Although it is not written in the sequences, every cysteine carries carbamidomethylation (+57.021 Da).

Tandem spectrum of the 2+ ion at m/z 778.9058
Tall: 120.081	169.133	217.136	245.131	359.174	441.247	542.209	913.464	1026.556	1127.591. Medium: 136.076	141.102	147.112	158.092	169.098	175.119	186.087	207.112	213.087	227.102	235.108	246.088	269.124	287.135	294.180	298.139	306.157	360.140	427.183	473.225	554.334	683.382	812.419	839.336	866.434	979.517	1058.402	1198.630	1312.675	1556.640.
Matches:
#1 LMNATITEELFFK (prob. 0.99)
Molecular formula: C72H113N15O21S
Theoretical neutral mass: 1555.7956 Da
Error: +0.9 ppm
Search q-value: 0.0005
Ions assigned: 120.081: imm F; 147.112: y1+; 158.092: internal NA-CO; 186.087: internal NA; 217.136: a2+; 245.131: b2+; 246.088: internal MN; 269.124: internal NAT-H2O; 287.135: internal NAT; 294.180: y2+; 359.174: b3+; 360.140: internal TEE; 441.247: y3+; 473.225: internal ITEE; 554.334: y4+; 683.382: y5+; 812.419: y6+; 913.464: y7+; 1026.556: y8+; 1127.591: y9+; 1198.630: y10+; 1312.675: y11+

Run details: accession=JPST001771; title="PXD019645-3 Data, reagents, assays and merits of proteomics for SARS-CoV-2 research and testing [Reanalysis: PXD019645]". Sample conditions: material: cells. The sample was digested using trypsin. Instrument | Orbitrap Fusion Lumos.